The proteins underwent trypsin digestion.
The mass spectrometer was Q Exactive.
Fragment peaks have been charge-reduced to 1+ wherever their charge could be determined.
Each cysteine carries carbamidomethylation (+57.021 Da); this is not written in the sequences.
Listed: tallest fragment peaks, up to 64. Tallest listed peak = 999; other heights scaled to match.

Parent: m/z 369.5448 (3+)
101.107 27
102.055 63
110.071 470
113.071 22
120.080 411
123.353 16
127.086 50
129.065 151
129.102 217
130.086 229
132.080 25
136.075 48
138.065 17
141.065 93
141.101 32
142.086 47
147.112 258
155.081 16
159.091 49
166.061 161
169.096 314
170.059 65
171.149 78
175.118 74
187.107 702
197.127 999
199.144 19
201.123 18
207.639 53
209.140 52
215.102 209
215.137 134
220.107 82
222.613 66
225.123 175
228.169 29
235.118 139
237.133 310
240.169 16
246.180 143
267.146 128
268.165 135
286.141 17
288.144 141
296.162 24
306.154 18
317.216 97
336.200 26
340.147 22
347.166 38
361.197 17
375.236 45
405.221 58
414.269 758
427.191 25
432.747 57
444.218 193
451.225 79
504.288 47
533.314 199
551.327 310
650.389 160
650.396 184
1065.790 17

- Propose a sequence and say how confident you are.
  ELDVVHPAVK
Confidence: 99%

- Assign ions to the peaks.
  414.269 y4 | 110.071 H immonium | 551.327 y5 | 147.112 y1 | 130.086 y1-NH3 | 129.102 y1-H2O | 650.396 y6 | 225.123 b2-H2O | 246.180 y2 | 268.165 internal-PAV | 215.137 a2 | 317.216 y3 | 451.225 internal-DVVH | 102.055 a1 | 405.221 internal-VHPA | 432.747 y8++ | 207.639 y4++ | 375.236 y7++ | 228.169 y2-H2O | 101.107 K immonium | 336.200 internal-VVH | 340.147 b3-H2O | 306.154 internal-HPA

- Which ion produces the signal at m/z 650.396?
  m/z 650.396 is labelled y6, which refers to the last 6 residues (VHPAVK), charge 1+.

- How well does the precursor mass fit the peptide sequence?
  By calculation the m/z is 369.5450, which means an error of -0.5 ppm.